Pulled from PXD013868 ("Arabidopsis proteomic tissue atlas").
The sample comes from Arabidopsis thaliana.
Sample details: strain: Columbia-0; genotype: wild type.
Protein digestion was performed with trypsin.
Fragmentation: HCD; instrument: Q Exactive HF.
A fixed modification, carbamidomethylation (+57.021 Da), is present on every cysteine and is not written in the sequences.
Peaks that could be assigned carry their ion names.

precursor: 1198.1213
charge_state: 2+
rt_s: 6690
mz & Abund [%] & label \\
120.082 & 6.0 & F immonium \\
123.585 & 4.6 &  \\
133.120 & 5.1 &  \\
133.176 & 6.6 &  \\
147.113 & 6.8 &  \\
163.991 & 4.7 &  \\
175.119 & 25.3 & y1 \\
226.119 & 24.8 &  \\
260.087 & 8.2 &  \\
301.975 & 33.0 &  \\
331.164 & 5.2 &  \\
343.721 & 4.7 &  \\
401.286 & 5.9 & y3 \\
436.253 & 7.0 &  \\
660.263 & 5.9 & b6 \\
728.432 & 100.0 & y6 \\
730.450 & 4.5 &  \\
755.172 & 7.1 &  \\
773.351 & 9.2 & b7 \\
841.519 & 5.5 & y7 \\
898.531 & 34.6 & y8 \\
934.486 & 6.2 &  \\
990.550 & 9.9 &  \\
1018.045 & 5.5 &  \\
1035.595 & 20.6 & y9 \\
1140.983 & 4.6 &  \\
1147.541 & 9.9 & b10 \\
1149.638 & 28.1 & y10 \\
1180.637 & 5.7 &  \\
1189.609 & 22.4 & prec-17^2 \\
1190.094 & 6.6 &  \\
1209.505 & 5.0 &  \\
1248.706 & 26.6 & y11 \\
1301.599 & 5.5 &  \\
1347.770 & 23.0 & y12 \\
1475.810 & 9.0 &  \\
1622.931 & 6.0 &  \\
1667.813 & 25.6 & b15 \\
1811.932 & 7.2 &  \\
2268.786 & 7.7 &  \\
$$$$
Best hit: ASEEWGIFQVVNHGIPTELIR
Certainty: 50%
Not ruled out: ASEEWGLFQVVNHGIPTELIR (50%)
Measured neutral mass: 2394.228 Da